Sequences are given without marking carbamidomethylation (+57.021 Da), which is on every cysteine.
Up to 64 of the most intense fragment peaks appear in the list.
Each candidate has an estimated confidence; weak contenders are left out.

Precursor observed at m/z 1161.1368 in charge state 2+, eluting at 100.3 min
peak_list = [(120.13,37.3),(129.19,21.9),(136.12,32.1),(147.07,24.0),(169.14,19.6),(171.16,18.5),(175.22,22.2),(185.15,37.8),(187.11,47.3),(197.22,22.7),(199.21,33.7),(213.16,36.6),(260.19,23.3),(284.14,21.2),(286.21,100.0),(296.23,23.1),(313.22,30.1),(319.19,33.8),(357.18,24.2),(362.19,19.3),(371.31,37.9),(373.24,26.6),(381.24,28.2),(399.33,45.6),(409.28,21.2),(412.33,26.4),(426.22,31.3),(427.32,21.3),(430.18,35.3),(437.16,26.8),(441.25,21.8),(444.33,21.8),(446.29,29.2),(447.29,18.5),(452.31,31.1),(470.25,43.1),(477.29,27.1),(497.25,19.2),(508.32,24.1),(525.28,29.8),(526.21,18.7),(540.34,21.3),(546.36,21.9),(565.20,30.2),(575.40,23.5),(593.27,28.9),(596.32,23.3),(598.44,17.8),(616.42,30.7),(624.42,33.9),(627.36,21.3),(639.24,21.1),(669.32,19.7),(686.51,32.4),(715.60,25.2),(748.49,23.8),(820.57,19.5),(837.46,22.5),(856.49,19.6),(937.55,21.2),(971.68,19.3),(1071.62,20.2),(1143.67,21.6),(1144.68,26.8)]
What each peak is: 129.19 [y1-H2O], 147.07 [y1], 169.14 [b2-H2O], 187.11 [b2], 260.19 [y2], 286.21 [b3], 371.31 [a4], 373.24 [y3], 381.24 [b4-H2O], 399.33 [b4], 452.31 [b5-H2O], 470.25 [b5], 598.44 [b6], 748.49 [y14^2]
Suggested sequence: SVVLAQPMPDVEVLNGGLEILK [90%]; VVYDFVNVIQGDATLNQALIK as its M+1 isotope [5%]
More than one peptide fits the precursor and some of the fragments.
Mods: none
Theoretical neutral mass: 2320.2712 Da
Precursor error: -5.2 ppm
Backbone bonds with an ion: 9 of 21
Precursor neutral mass: 2320.259 Da

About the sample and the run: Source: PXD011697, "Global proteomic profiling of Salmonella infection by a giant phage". Experimental condition: organism: Salmonella enterica serovar Typhimurium; material: cells; medium: M9CA medium with glucose. Digest: trypsin. Note that the instrument was Orbitrap Fusion Lumos. The fragment scans are low resolution (about ±0.5 m/z).